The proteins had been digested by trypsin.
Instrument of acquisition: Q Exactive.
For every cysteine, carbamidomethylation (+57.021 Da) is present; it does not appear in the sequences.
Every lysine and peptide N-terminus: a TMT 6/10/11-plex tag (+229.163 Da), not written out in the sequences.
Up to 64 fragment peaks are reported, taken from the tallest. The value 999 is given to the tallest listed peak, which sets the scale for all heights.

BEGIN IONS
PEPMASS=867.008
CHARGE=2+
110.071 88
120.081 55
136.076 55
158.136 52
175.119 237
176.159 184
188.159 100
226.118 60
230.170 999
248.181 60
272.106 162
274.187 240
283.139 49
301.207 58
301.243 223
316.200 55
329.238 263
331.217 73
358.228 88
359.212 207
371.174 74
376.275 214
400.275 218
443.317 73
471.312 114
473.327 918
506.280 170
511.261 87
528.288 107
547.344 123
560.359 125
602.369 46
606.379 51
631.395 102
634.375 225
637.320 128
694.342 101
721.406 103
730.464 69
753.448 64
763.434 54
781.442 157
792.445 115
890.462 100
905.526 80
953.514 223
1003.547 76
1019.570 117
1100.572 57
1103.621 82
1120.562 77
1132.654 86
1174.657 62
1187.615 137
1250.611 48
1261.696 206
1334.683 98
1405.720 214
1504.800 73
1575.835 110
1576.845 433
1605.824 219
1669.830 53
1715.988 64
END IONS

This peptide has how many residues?
It has 12 residues.

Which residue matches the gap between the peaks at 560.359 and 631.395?
Difference 71.036, in line with alanine (A) (residue mass 71.037).

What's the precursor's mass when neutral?
1732.001 Da; that is (m/z − 1.00728) times 2.

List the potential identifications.
EFMGPVIVASPK [99%]

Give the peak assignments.
120.081 is imm. F; 230.170 is cleaved tag; 331.217 is a1; 359.212 is b1; 376.275 is y1; 473.327 is y2; 506.280 is b2; 560.359 is y3; 631.395 is y4; 637.320 is b3; 694.342 is b4; 730.464 is y5; 890.462 is b6; 1003.547 is b7

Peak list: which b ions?
b1, b2, b3, b4, b6 and b7.

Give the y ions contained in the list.
y1, y2, y3, y4 and y5.

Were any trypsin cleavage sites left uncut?
Count: 0.